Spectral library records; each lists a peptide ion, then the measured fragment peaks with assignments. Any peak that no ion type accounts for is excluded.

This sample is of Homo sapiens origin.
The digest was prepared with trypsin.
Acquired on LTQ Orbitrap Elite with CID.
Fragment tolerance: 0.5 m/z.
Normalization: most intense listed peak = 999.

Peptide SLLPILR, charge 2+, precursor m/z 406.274
173.23 308 a2
201.19 377 b2
249.59 57 y4(2+)
306.20 263 y5(2+)
314.17 485 b3
397.34 41 precursor-18(2+)
498.35 999 y4
499.45 150 y4 M+1
611.42 380 y5
612.45 52 y5 M+1
Conf.: 90%

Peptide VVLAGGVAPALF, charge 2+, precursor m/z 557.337
166.22 150 y1
447.20 444 y4
500.30 99 y5-18
518.47 655 y5
548.53 713 precursor-18(2+)
596.36 605 b7
667.62 474 b8
674.29 129 y7
802.66 91 y9
835.54 477 b10
948.62 999 b11
949.61 107 b11 M+1
Conf.: 99%